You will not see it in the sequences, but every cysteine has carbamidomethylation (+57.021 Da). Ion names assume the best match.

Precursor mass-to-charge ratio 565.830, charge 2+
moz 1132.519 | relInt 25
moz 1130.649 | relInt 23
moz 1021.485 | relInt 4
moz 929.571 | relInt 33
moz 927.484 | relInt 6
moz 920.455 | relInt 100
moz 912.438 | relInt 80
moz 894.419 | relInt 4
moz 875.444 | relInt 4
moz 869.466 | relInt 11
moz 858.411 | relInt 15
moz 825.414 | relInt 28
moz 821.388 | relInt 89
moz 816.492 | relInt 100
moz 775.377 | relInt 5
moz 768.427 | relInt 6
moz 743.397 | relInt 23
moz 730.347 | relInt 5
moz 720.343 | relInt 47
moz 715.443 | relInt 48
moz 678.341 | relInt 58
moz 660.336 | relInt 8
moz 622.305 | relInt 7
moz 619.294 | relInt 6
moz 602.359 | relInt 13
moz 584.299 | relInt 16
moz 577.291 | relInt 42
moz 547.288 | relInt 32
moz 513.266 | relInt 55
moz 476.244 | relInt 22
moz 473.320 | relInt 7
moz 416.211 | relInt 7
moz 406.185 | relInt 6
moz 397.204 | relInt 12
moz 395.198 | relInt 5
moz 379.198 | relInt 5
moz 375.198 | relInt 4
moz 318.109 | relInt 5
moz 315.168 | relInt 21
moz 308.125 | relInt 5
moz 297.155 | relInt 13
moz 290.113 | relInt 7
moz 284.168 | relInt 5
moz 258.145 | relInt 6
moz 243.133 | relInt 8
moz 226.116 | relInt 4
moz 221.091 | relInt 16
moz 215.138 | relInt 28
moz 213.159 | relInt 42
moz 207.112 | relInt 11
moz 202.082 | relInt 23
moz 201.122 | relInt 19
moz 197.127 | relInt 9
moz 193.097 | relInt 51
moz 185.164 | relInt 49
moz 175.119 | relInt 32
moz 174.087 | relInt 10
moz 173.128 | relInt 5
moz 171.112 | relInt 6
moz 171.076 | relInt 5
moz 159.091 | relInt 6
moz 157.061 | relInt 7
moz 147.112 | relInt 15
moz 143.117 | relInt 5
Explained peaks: 175.119 y1, 473.320 y4, 602.359 y5, 715.443 y6, 816.492 y7, 929.571 y8, 202.082 b2, 315.168 b3, 416.211 b4, 297.155 b3-H2O, 174.087 a2, 1130.649 p
Proposed peptide: NSLTLEAVKR (prob. 99%)
Formula: C48H87N15O16 | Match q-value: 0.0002 | Protein match: Phosphopentomutase (PGM2, Q96G03) | Position in protein: 28-37 | Taxon: Homo sapiens | Residues whose order the peaks leave open: N1-S2, A7-K9

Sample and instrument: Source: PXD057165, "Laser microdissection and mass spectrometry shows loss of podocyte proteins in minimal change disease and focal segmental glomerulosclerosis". The sample was obtained from Homo sapiens. Protease: trypsin. Which instrument? Q Exactive.